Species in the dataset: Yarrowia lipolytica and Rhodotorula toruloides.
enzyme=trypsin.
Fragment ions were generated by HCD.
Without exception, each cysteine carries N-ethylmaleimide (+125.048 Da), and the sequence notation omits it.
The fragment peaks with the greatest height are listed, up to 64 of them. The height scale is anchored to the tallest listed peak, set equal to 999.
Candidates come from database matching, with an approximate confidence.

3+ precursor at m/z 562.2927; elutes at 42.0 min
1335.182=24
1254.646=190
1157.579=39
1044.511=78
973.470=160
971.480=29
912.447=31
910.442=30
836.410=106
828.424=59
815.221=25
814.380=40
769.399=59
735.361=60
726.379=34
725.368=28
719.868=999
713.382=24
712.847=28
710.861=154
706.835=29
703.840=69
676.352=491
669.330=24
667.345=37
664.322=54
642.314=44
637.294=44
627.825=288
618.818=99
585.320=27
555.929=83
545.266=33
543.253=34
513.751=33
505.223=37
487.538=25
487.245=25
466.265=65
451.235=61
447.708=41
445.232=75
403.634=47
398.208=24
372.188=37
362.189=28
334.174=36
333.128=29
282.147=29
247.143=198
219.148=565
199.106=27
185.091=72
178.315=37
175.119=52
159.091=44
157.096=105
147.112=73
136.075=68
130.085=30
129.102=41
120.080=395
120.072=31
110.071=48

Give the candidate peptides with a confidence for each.
FVSPPLAHTAATSTER
Match probability: 99%

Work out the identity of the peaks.
| m/z | ion |
|---|---|
| 719.868 | y14(2+) |
| 219.148 | a2 |
| 676.352 | y13(2+) |
| 120.080 | Imm-F |
| 627.825 | y12(2+) |
| 247.143 | b2 |
| 1254.646 | y12 |
| 973.470 | y9 |
| 710.861 | y14-18(2+) |
| 836.410 | y8 |
| 157.096 | internal SP-28 |
| 618.818 | y12-18(2+) |
| 1044.511 | y10 |
| 185.091 | internal SP |
| 451.235 | y13(3+) |
| 735.361 | y7 |
| 769.399 | y15(2+) |
| 664.322 | y6 |
| 175.119 | y1 |
| 110.071 | Imm-H |
| 1157.579 | y11 |
| 667.345 | y13-18(2+) |
| 334.174 | b3 |
| 513.751 | y10-18(2+) |
| 282.147 | internal SPP |
| 487.245 | y9(2+) |